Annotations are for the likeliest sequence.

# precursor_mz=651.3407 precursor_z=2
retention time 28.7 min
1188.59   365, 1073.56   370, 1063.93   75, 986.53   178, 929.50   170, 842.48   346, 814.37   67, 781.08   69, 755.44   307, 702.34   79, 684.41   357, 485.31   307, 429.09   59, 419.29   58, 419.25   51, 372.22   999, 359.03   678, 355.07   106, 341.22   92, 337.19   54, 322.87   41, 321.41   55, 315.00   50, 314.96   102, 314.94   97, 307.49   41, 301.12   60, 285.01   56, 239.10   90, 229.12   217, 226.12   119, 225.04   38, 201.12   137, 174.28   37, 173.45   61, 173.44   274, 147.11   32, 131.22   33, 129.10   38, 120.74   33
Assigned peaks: y1-H2O+ at 129.10, y1+ at 147.11, a2+ at 201.12, internal-PQ at 226.12, b2+ at 229.12, y3+ at 372.22, y4+ at 485.31, y6+ at 684.41, y7+ at 755.44, y8+ at 842.48, y9+ at 929.50, y10+ at 986.53, y11+ at 1073.56, y12+ at 1188.59
Proposed sequence: IDSGSSAAQLPQK 0.99
Chemical formula: C54H92N16O21; Theoretical neutral mass: 1300.6623 Da; Error: +3.5 ppm; Bonds covered: 10 of 12; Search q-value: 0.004; Species: Homo sapiens; Neutral mass: 1300.667 Da

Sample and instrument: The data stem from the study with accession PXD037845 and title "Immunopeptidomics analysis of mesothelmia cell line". Sample from Homo sapiens. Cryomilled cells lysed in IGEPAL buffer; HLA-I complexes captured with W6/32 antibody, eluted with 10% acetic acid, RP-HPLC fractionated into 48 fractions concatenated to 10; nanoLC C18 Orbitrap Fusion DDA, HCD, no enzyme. Was there a digestion step? No, the peptides were measured without protease treatment. Recorded on Orbitrap Fusion.